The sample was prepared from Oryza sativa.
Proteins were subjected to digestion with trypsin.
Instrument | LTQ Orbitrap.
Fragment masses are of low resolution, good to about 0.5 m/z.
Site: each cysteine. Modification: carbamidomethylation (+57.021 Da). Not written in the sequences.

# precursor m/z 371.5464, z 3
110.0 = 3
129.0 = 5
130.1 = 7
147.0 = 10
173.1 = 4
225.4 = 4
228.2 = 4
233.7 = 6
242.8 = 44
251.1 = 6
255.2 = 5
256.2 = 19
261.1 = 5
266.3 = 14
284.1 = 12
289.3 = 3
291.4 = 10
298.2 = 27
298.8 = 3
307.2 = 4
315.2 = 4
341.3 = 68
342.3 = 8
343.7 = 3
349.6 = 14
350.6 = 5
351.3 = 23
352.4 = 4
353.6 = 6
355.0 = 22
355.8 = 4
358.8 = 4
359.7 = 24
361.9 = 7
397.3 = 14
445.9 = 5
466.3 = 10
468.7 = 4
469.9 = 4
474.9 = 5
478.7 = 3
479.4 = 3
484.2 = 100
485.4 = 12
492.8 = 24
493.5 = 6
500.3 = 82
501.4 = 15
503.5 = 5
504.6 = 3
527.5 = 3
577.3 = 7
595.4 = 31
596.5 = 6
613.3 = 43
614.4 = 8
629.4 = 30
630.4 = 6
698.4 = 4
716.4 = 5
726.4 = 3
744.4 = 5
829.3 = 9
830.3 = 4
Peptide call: RVLMESIHK, firm
PTMs: none
Elemental formula: C48H85N15O13S
Calculated mass: 1111.6172 Da
Share of listed intensity explained: 70%
Bond coverage: 7 of 8
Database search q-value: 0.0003
Measured neutral mass: 1111.617 Da
Order taken from the database: R1-V2
Labelled peaks:
110.0 = 3 (imm(H))
129.0 = 5 (unknown)
130.1 = 7 (y(1)-NH3)
147.0 = 10 (y(1))
173.1 = 4 (unknown)
225.4 = 4 (unknown)
228.2 = 4 (a(2))
233.7 = 6 (unknown)
242.8 = 44 (y(4)++)
251.1 = 6 (unknown)
255.2 = 5 (unknown)
256.2 = 19 (b(2))
261.1 = 5 (unknown)
266.3 = 14 (unknown)
284.1 = 12 (y(2))
289.3 = 3 (unknown)
291.4 = 10 (unknown)
298.2 = 27 (y(5)-H2O++)
298.8 = 3 (unknown)
307.2 = 4 (y(5)++)
315.2 = 4 (b(5)++)
341.3 = 68 (a(3))
342.3 = 8 (unknown)
343.7 = 3 (unknown)
349.6 = 14 (b(6)-H2O++)
350.6 = 5 (unknown)
351.3 = 23 (b(3)-H2O)
352.4 = 4 (b(3)-H2O isotope)
353.6 = 6 (unknown)
355.0 = 22 (unknown)
355.8 = 4 (unknown)
358.8 = 4 (b(6)++)
359.7 = 24 (unknown)
361.9 = 7 (unknown)
397.3 = 14 (y(3))
445.9 = 5 (unknown)
466.3 = 10 (y(4)-H2O)
468.7 = 4 (unknown)
469.9 = 4 (unknown)
474.9 = 5 (unknown)
478.7 = 3 (unknown)
479.4 = 3 (unknown)
484.2 = 100 (y(4))
485.4 = 12 (y(4) isotope)
492.8 = 24 (unknown)
493.5 = 6 (unknown)
500.3 = 82 (b(4))
501.4 = 15 (b(4) isotope)
503.5 = 5 (unknown)
504.6 = 3 (unknown)
527.5 = 3 (unknown)
577.3 = 7 (unknown)
595.4 = 31 (unknown)
596.5 = 6 (unknown)
613.3 = 43 (y(5))
614.4 = 8 (y(5) isotope)
629.4 = 30 (b(5))
630.4 = 6 (b(5) isotope)
698.4 = 4 (b(6)-H2O)
716.4 = 5 (b(6))
726.4 = 3 (y(6)-H2O)
744.4 = 5 (y(6))
829.3 = 9 (b(7))
830.3 = 4 (b(7) isotope)